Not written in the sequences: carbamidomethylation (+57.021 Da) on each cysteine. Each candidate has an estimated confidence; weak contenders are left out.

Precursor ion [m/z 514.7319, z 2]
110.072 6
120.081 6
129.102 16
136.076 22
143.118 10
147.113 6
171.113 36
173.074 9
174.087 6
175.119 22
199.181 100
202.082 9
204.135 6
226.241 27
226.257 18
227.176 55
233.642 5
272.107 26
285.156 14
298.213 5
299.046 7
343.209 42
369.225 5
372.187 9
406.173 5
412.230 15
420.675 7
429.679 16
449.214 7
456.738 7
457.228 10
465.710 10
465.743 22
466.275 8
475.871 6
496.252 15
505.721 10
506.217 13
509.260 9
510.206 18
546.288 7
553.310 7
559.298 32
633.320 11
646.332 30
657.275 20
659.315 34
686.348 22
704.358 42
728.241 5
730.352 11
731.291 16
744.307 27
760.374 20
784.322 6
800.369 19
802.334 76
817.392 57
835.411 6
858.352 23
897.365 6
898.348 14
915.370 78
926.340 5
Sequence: IGNSFS[Phospho]PAR - 0.99
Theoretical neutral mass: 1027.4488 Da
Cleavages seen: 7 of 8
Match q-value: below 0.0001
What each peak is:
y1 +R	175.12
y3 +PA	343.21
y4 +S[Phospho]	510.21
y5 +F	657.28
y6 +S	744.31
y7 +N	858.35
y7²⁺	429.68
y8 +G	915.37
b2 +IG	171.11
b3 +N	285.16
b4 +S	372.19
y4-H3PO4	412.23
y5-H3PO4	559.30
y6-H3PO4	646.33
y7-H3PO4	760.37
y7-H2O²⁺	420.68
y8-H3PO4	817.39
y8-H2O	897.37
y8-NH3	898.35
a2	143.12
prec-H3PO4²⁺	465.74
prec-H2O²⁺	505.72
prec-NH3²⁺	506.22
int(NS-CO)	174.09
int(NS)	202.08
int(GNSF)	406.17
imm F	120.08

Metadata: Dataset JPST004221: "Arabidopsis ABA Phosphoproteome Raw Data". The sample was obtained from Arabidopsis thaliana. Sample details: strain: Col-0; genotype: wild type; material: root; treatment: abscisic acid (ABA); dose: 50 µM; time: 0 min; extract: phosphopeptide enrichment (HAMMOC). The protein sample was treated with trypsin for digestion. These are HCD spectra acquired on Q Exactive.